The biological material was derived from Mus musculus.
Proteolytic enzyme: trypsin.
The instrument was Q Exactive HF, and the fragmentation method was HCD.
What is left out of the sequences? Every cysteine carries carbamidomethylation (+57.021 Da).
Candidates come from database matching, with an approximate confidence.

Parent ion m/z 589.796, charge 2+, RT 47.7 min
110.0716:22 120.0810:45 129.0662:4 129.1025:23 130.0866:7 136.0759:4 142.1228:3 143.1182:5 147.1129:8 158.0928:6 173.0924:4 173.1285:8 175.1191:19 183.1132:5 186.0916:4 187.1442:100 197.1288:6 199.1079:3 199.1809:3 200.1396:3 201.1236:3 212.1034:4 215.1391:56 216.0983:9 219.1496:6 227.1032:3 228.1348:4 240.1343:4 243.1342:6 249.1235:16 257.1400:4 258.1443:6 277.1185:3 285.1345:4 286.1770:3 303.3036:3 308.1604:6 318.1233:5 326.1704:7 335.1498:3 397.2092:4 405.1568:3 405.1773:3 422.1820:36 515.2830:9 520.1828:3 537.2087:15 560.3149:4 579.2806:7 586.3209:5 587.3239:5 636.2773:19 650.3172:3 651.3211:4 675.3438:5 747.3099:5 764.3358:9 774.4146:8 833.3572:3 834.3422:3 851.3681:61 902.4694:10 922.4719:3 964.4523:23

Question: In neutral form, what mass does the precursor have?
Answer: Applying (m/z − 1.00728) × 2 yields 1177.577 Da.

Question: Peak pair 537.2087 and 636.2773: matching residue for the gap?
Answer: Gap of 99.0686 observed, consistent with residue mass 99.0684 for valine (V).

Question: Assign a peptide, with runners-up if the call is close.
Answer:
#1 TLISQVDSCR, 0.99

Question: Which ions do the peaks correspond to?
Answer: 158.0928 = y1-NH3, 173.1285 = IS-CO internal, 175.1191 = y1, 183.1132 = IS-H2O internal, 187.1442 = a2, 197.1288 = b2-H2O, 200.1396 = QV-CO internal, 201.1236 = IS internal, 215.1391 = b2, 216.0983 = SQ internal, 228.1348 = QV internal, 318.1233 = y2-NH3, 335.1498 = y2, 405.1568 = y3-NH3, 422.1820 = y3, 520.1828 = y4-NH3, 537.2087 = y4, 636.2773 = y5, 747.3099 = y6-NH3, 764.3358 = y6, 833.3572 = y7-H2O, 834.3422 = y7-NH3, 851.3681 = y7, 964.4523 = y8

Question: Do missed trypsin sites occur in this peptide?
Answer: The peptide contains none.

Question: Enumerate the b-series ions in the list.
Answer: b2.

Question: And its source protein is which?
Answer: Coiled-coil domain-containing protein 141 (Ccdc141, E9Q8Q6), residues 413 to 422.

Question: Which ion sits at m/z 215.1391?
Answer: Assignment for m/z 215.1391: b2, i.e. the first 2 residues (TL), charge 1+.